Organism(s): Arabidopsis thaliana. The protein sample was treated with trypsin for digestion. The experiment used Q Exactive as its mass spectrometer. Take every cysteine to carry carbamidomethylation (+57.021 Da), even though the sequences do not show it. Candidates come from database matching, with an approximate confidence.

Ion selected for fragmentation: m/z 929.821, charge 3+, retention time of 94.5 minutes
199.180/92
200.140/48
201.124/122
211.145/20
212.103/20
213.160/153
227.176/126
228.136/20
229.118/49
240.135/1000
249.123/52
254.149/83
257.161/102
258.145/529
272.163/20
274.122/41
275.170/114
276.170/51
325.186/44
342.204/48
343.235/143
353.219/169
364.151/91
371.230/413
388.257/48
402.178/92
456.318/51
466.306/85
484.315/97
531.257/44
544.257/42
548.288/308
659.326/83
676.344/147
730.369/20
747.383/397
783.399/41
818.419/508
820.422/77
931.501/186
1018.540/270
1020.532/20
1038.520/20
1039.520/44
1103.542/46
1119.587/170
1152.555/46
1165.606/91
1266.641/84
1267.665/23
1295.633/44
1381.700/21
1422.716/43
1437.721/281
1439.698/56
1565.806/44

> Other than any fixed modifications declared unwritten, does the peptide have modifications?
No.

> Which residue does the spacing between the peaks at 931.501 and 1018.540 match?
Gap: 87.039 | Match: serine (S) | Residue mass: 87.032

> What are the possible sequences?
{"GTVILVEFTDFKGNFTSIAAQCLQK": "99%"}

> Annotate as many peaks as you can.
ion	m/z
y2	275.170
y3	388.257
y4	548.288
y5	676.344
y6	747.383
y7	818.419
y8	931.501
y9	1018.540
y10	1119.587
y11	1266.641
y13	1437.721
y14	1565.806
y14^2	783.399
y18^2	1038.520
y20^2	1152.555
b3	258.145
b4	371.230
b5	484.315
y2-18	257.161
y4-17	531.257
y5-17	659.326
b3-18	240.135
b4-18	353.219
b5-18	466.306
a4	343.235
a5	456.318
int IL-28	199.180
int TV	201.124
int VI	213.160
int IL	227.176
int VE	229.118
int FT	249.123
int SIA-18	254.149
int SIA	272.163
int CL	274.122
int FK	276.170
int LVE	342.204
int FTD	364.151
int QCL	402.178

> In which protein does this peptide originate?
Vesicle-associated membrane protein 721 (VAMP721, Q9ZTW3), residues 14 to 38; the same sequence is also encoded elsewhere (other genes: 4).

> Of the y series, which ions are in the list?
y2, y3, y4, y5, y6, y7, y8, y9, y10, y11, y13, y14, y18 and y20.

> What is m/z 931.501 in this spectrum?
mz=931.501; ion=y8; description=the last 8 residues (IAAQCLQK), charge 1+